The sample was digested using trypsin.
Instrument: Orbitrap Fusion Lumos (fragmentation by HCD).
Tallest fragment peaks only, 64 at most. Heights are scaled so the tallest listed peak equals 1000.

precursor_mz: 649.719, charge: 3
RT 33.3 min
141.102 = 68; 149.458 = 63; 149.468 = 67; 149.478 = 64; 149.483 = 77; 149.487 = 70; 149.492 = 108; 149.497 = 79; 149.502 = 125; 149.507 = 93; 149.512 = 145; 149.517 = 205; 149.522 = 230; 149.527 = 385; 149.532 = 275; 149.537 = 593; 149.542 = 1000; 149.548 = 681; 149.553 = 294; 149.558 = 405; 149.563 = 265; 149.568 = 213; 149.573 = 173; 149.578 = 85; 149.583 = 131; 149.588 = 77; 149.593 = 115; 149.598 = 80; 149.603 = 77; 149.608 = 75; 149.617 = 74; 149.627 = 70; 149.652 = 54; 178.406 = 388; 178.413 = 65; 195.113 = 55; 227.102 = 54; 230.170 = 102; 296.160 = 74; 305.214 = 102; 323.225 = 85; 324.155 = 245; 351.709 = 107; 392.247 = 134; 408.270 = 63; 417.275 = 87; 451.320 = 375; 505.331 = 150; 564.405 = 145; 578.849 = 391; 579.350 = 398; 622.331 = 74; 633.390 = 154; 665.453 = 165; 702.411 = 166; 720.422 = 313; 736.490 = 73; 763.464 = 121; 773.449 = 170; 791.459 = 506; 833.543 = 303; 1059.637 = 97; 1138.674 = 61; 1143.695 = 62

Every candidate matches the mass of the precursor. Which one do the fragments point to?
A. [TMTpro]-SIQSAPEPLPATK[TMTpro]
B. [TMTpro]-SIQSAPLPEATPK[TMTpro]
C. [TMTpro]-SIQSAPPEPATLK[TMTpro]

Option C.

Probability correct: 99%
What each peak is: 305.214 whole tag | 324.155 int(PPE) | 392.247 b1+ | 408.270 y5-H2O++ | 417.275 y5++ | 451.320 y1+ | 505.331 b2+ | 564.405 y2+ | 578.849 y8++ | 579.350 y8++ isotope | 633.390 b3+ | 665.453 y3+ | 702.411 b4-H2O+ | 720.422 b4+ | 736.490 y4+ | 763.464 a5+ | 773.449 b5-H2O+ | 791.459 b5+ | 833.543 y5+ | 1059.637 y7+ | 1138.674 y8-H2O+